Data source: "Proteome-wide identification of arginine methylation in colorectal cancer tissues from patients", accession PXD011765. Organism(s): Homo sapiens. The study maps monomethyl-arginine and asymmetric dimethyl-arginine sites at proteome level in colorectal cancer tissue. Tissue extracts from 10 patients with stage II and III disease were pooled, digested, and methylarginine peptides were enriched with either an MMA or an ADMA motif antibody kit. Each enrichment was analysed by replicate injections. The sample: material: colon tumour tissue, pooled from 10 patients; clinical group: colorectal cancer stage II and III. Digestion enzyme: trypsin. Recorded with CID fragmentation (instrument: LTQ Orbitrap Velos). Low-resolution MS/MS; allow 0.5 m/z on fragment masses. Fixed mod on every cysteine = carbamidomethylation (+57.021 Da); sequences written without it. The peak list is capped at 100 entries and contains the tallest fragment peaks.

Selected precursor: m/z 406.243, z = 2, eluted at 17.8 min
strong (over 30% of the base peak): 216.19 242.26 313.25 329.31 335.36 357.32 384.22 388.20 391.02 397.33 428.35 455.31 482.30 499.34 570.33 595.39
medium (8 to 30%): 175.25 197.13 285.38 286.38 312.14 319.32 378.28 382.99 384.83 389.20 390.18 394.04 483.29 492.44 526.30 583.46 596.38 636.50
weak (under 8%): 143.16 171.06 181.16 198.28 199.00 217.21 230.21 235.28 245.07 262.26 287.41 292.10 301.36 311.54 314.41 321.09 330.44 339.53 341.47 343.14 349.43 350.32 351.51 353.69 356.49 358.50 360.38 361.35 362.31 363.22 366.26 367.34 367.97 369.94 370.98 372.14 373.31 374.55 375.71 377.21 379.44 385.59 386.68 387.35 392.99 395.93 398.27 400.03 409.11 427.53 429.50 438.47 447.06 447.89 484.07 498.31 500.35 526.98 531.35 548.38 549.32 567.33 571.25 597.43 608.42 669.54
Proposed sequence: AAVAAAAPR(+14.02)
Conf.: 99%
Intensity explained: 48%
Bond coverage: 6 of 8
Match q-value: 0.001
Source protein: Polyadenylate-binding protein 4 (PABPC4, Q13310)
Location: 510-518
Organism: Homo sapiens
Measured neutral mass: 810.471 Da
Residues whose order the peaks leave open: P8-R9
Fragment annotation:
ion	m/z
y2	286.38
y3	357.32
y4	428.35
y5	499.34
y6	570.33
y7	669.54
y7++	335.36
b2	143.16
b3	242.26
b4	313.25
b5	384.22
b6	455.31
b7	526.30
b5-H2O	366.26
prec-H2O++	397.33
y3 M+1	358.50
y4 M+1	429.50
y5 M+1	500.35
y6 M+1	571.25